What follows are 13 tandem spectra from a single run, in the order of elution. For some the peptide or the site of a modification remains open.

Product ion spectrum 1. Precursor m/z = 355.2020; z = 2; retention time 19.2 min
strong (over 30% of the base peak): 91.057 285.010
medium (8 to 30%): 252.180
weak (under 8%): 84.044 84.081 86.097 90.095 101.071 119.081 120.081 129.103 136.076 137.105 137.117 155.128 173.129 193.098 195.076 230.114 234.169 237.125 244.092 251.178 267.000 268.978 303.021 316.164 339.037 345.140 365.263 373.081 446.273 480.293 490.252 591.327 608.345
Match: GATDLPK[Label:13C(6)15N(2)], 75%
Precursor neutral mass: 708.389 Da
Annotated peaks:
86.097	imm L/I
101.071	a(2)
137.117	y(1)-H2O
155.128	y(1)
230.114	b(3)
234.169	y(2)-H2O
252.180	y(2)
345.140	b(4)
365.263	y(3)
480.293	y(4)

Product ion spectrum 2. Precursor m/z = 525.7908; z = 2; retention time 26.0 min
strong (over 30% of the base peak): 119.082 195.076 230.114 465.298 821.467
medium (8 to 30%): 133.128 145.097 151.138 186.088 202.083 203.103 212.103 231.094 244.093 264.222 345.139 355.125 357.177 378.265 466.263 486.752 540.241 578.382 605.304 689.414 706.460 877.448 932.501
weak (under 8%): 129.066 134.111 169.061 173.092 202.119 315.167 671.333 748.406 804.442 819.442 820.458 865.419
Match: TQDQISNIK[Label:2H(4)], 99%
Modified residues: a SILAC label on K9; From protein: LIM and SH3 domain protein 1 (LASP1, Q14847); Location: 113-121; Precursor neutral mass: 1049.567 Da; Residues the ladder does not order: T1-Q2
Annotated peaks:
133.128	y(1)-H2O
134.111	y(1)-NH3
151.138	y(1)
202.083	internal SN
202.119	a(2)
212.103	b(2)-H2O
230.114	b(2)
244.093	internal QD
264.222	y(2)
315.167	internal ISN
345.139	b(3)
357.177	internal DQI
378.265	y(3)
465.298	y(4)
466.263	y(8)-H2O(2+)
578.382	y(5)
689.414	y(6)-NH3
804.442	y(7)-NH3
821.467	y(7)
932.501	y(8)-NH3

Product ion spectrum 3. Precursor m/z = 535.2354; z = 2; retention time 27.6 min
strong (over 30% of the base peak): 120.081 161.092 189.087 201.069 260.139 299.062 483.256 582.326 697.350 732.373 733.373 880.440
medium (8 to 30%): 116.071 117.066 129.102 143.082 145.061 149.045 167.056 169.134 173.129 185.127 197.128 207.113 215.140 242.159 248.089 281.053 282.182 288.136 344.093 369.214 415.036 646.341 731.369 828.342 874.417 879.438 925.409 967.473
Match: SGC[+125.0477]DVNSPR[+10.0083], 90%
From protein: Rabankyrin-5 (ANKFY1, Q9P2R3); Location: 747-755; Precursor neutral mass: 1068.456 Da
Annotated peaks:
117.066	a(2)
145.061	b(2)
185.127	y(1)
282.182	y(2)
369.214	y(3)
483.256	y(4)
582.326	y(5)
697.350	y(6)
925.409	y(7)

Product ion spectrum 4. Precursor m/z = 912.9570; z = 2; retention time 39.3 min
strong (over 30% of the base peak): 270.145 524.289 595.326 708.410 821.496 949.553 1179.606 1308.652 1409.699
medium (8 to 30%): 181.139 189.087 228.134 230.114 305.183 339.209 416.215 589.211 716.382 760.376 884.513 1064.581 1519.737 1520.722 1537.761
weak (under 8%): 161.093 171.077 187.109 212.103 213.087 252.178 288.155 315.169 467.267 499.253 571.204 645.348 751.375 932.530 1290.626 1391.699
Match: TSVQTEDDQLIAGQSAR[Label:13C(6)], 99%
Modified residues: a heavy SILAC label on R17; Precursor neutral mass: 1823.899 Da; Residues the ladder does not order: T1-S2
Annotated peaks:
161.093	a(2)
171.077	b(2)-H2O
181.139	y(1)
187.109	internal SV
189.087	b(2)
212.103	internal QT-H2O
228.134	internal VQ
230.114	internal QT
252.178	y(2)
270.145	b(3)-H2O
288.155	b(3)
315.169	internal SVQ
339.209	y(3)
416.215	b(4)
467.267	y(4)
499.253	b(5)-H2O
524.289	y(5)
595.326	y(6)
708.410	y(7)
760.376	y(14)-H2O(2+)
821.496	y(8)
932.530	y(9)-NH3
949.553	y(9)
1064.581	y(10)
1179.606	y(11)
1308.652	y(12)
1391.699	y(13)-H2O
1409.699	y(13)
1519.737	y(14)-H2O
1520.722	y(14)-NH3
1537.761	y(14)

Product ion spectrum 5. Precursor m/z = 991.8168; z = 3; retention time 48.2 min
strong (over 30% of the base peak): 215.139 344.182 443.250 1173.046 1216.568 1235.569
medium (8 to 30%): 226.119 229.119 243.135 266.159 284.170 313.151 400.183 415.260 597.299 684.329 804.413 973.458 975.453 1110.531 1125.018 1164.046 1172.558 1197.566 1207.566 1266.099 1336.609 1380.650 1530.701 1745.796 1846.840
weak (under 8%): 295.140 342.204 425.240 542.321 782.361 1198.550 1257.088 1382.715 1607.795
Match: TLEVVSPSQSVTGSAGHTPYYQSPTDEK[Label:13C(6)15N(2)], 99%
Modified residues: a heavy SILAC label on K28; From protein: Microtubule-associated protein 1B (MAP1B, P46821); Location: 1317-1344; Precursor neutral mass: 2972.429 Da; Residues the ladder does not order: T1-L2, P7-S10, G13-A15, G16-H17, P19-Y20, Y21-Q22, P24-D26, E27-K28
Annotated peaks:
215.139	b(2)
229.119	internal EV
243.135	internal LE
266.159	y(2)-H2O
284.170	y(2)
295.140	internal PSQ-H2O
313.151	internal PSQ
342.204	internal LEV
344.182	b(3)
400.183	internal SPSQ
415.260	a(4)
425.240	b(4)-H2O
443.250	b(4)
542.321	b(5)
597.299	y(5)
684.329	y(6)
973.458	y(18)(2+)
975.453	y(8)
1164.046	y(22)-H2O(2+)
1173.046	y(22)(2+)
1207.566	y(23)-H2O(2+)
1216.568	y(23)(2+)
1235.569	y(10)
1257.088	y(24)-H2O(2+)
1266.099	y(24)(2+)
1336.609	y(11)
1530.701	y(13)
1745.796	y(16)
1846.840	y(17)

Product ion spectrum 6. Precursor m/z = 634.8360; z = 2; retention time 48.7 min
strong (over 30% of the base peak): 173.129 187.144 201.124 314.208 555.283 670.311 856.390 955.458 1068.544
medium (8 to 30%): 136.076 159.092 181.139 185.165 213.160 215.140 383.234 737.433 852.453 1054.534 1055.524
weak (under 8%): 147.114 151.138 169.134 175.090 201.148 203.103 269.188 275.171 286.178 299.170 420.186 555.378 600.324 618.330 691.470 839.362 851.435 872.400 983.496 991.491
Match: TVIVWDGDTTR[Label:13C(6)], 99%
Modified residues: a heavy SILAC label on R11; From protein: WD repeat-containing protein 41 (WDR41, Q9HAD4); Location: 114-124; Precursor neutral mass: 1267.657 Da; Residues the ladder does not order: T1-V2, G7-D8
Annotated peaks:
159.092	imm W
173.129	a(2)
181.139	y(1)
185.165	internal VI-CO
201.124	b(2)
203.103	internal TT
213.160	internal VI
314.208	b(3)
383.234	y(3)
420.186	y(7)-NH3(2+)
555.283	y(5)
670.311	y(6)
839.362	y(7)-NH3
856.390	y(7)
955.458	y(8)
1068.544	y(9)

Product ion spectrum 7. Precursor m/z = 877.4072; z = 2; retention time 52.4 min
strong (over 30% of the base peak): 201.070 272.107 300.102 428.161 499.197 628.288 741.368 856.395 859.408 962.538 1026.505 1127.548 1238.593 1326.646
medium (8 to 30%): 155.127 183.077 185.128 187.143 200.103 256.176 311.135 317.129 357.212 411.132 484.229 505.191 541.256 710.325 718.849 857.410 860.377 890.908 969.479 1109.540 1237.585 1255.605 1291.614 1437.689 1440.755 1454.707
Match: C[+125.0477]AQAQTGIDLSGC[+125.0477]TK[+8.0142], 90%
From protein: Cell cycle and apoptosis regulator protein 2 (CCAR2, Q8N163); Location: 387-401; Precursor neutral mass: 1752.800 Da
Annotated peaks:
155.127	y(1)
200.103	internal AQ
201.070	a(1)
256.176	y(2)
272.107	a(2)
300.102	b(2)
411.132	b(3)-NH3
428.161	b(3)
484.229	y(3)
499.197	b(4)
541.256	y(4)
628.288	y(5)
718.849	y(13)-H2O(2+)
741.368	y(6)
856.395	y(7)
969.479	y(8)
1026.505	y(9)
1109.540	y(10)-H2O
1127.548	y(10)
1237.585	y(11)-H2O
1238.593	y(11)-NH3
1255.605	y(11)
1326.646	y(12)
1437.689	y(13)-NH3
1454.707	y(13)

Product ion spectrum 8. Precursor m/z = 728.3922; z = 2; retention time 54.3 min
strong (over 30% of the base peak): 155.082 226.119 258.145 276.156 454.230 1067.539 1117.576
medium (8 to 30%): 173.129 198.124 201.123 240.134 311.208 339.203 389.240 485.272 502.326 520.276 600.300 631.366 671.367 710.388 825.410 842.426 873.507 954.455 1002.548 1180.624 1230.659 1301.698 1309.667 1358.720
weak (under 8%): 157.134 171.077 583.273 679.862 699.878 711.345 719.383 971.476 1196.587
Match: PGALDEK[GG]ELIEK, 99%
Modified residues: a diglycine remnant of ubiquitin on K7; From protein: ADP-ribosylation factor-like protein 8A (ARL8A, Q96BM9); Location: 135-146; Precursor neutral mass: 1454.770 Da; Residues the ladder does not order: none
Annotated peaks:
155.082	b(2)
198.124	a(3)
226.119	b(3)
258.145	y(2)-H2O
276.156	y(2)
311.208	a(4)
339.203	b(4)
389.240	y(3)
454.230	b(5)
485.272	internal K[GG]EL
502.326	y(4)
583.273	b(6)
600.300	internal LDEK[GG]
631.366	y(5)
679.862	y(11)(2+)
719.383	p-H2O(2+)
825.410	b(7)
873.507	y(6)
954.455	b(8)
1002.548	y(7)
1067.539	b(9)
1117.576	y(8)
1180.624	b(10)
1230.659	y(9)
1301.698	y(10)
1309.667	b(11)
1358.720	y(11)

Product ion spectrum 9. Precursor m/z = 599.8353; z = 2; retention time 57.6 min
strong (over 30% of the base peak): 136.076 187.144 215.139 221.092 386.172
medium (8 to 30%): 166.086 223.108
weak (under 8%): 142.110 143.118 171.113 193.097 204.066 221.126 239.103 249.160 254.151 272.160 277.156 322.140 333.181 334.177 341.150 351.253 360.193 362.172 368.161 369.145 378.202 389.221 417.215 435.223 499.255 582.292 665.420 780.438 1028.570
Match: GITFDSGGISIK[Label:2H(4)], 60%
Precursor neutral mass: 1197.656 Da
Annotated peaks:
143.118	a(2)
171.113	b(2)
254.151	b(3)-H2O
272.160	b(3)
351.253	y(3)
665.420	y(7)
780.438	y(8)
1028.570	y(10)

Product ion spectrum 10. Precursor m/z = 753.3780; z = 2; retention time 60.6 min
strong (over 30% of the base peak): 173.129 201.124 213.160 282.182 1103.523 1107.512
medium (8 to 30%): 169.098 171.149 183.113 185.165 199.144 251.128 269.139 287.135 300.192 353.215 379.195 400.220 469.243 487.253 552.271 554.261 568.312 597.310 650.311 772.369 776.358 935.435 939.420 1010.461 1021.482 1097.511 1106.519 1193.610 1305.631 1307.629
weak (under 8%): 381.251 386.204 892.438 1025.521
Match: TVGNIEELAAEC[+125.0477]K[+4.0251], 80%
Precursor neutral mass: 1504.741 Da
Annotated peaks:
173.129	a(2)
183.113	b(2)-H2O
201.124	b(2)
379.195	y(2)
650.311	y(5)
892.438	y(7)
1021.482	y(8)
1305.631	y(11)

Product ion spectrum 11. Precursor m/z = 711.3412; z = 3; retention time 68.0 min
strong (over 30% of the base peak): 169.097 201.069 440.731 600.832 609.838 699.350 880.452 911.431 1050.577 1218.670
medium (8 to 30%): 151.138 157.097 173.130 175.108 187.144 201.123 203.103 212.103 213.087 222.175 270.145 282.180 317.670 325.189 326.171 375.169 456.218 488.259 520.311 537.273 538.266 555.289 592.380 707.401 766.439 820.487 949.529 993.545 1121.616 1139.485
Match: EPGGVTQQGC[+125.0477]GIHAIELNPS, 60%
Precursor neutral mass: 2131.002 Da
Annotated peaks:
203.103	y(2)
212.103	internal PGG
325.189	internal LNP
440.731	y(8)(2+)
488.259	y(9)-H2O(2+)
880.452	y(8)
993.545	y(9)
1050.577	y(10)
1139.485	b(11)

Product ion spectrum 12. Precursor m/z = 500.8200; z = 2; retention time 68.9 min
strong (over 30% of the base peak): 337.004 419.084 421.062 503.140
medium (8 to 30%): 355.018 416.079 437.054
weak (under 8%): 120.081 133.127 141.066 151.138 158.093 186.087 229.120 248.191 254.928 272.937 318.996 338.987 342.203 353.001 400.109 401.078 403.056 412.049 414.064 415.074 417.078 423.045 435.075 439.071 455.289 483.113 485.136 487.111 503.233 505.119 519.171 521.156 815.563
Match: no reliable match
Precursor neutral mass: 999.625 Da

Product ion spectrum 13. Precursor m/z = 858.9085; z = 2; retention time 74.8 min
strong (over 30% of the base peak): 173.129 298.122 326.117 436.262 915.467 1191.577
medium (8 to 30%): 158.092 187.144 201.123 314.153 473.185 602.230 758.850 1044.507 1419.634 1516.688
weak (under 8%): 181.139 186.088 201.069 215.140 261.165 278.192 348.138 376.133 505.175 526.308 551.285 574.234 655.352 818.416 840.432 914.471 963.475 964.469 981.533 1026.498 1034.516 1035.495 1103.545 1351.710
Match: SLPC[+125.0477]FEPYEFTPR[+6.0201], 90%
From protein: DNA-directed RNA polymerase I subunit RPA1 (POLR1A, O95602); Location: 934-946; Precursor neutral mass: 1715.802 Da
Annotated peaks:
173.129	a(2)
181.139	y(1)
201.123	b(2)
261.165	y(2)-NH3
278.192	y(2)
298.122	internal PC[+125.0477]-CO
326.117	internal PC[+125.0477]
348.138	internal C[+125.0477]F-CO
376.133	internal C[+125.0477]F
473.185	internal PC[+125.0477]F
505.175	internal C[+125.0477]FE
526.308	y(4)
602.230	internal PC[+125.0477]FE
655.352	y(5)
758.850	y(11)(2+)
818.416	y(6)
915.467	y(7)
1026.498	y(8)-H2O
1044.507	y(8)
1191.577	y(9)
1419.634	y(10)
1516.688	y(11)

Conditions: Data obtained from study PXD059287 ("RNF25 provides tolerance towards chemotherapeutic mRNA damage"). The biological material was derived from Homo sapiens. The study asks how cells tolerate RNA damage caused by the chemotherapeutic nucleoside analogue azacytidine, and identifies RNF25 as a resistance factor and GCN1/GCN2 as mediators of the integrated stress response. Triple-SILAC-labelled HAP1 cells of different genotypes (control AAVS, RNF25, GCN1 or GCN2 knockout) were treated with cytidine or azacytidine for 4 hours. Labels were pooled, and ubiquitylome (diGly) and phosphoproteome enrichments were analysed. Sample details: strain: HAP1; material: cells; dose: 5 µM; time: 4 hours; extract: diGly (ubiquitin remnant) peptide enrichment. Digestion protease: trypsin. Note that the data were acquired on Q Exactive Plus with HCD fragmentation.